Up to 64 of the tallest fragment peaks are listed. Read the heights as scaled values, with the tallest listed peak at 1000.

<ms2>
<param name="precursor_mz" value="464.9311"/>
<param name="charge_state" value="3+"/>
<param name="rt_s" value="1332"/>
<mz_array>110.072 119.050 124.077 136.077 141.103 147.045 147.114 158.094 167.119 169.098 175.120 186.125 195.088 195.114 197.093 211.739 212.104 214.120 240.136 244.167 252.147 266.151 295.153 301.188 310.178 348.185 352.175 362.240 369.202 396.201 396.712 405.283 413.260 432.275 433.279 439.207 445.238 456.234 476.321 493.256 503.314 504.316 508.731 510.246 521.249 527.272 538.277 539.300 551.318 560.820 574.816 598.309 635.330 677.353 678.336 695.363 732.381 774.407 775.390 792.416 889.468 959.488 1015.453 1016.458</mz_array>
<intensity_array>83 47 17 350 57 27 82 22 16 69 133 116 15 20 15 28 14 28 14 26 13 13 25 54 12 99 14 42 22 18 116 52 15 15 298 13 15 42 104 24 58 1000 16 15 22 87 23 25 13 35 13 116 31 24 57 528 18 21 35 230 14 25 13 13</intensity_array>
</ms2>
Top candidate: (+304.21)-GAAPPPAASGHR
Estimated confidence: very strong, 99%
Modified residues: a TMTpro tag on the N-terminus
Calculated monoisotopic mass: 1391.7594 Da
Matched intensity: 74%
Bonds covered: 10 of 11
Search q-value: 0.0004
Source protein: Microtubule-associated protein 1A (Map1a, Q9QYR6)
Species: Mus musculus
Neutral mass: 1391.771 Da
Order not shown by the fragments: G10-H11
Explained peaks: 110.072 -> immonium H, 141.103 -> int AP-CO, 158.094 -> y1-NH3, 167.119 -> int PP-CO, 169.098 -> int AP, 175.120 -> y1, 195.088 -> int GH, 195.114 -> int PP, 240.136 -> int AAP, 266.151 -> int APP, 295.153 -> y2-NH3, 348.185 -> y7²⁺, 352.175 -> y3-NH3, 362.240 -> b1, 369.202 -> y3, 396.712 -> y8²⁺, 405.283 -> a2, 433.279 -> b2, 439.207 -> y4-NH3, 445.238 -> y9²⁺, 456.234 -> y4, 476.321 -> a3, 504.316 -> b3, 510.246 -> y5-NH3, 521.249 -> int PAASGH, 527.272 -> y5, 598.309 -> y6, 677.353 -> y7-H2O, 678.336 -> y7-NH3, 695.363 -> y7, 774.407 -> y8-H2O, 775.390 -> y8-NH3, 792.416 -> y8, 889.468 -> y9

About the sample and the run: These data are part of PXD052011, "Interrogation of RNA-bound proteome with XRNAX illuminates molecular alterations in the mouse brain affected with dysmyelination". The material is from Mus musculus. The sample: material: whole brain. Digestion enzyme: trypsin. MS2 spectra: HCD, acquired on Q Exactive HF-X.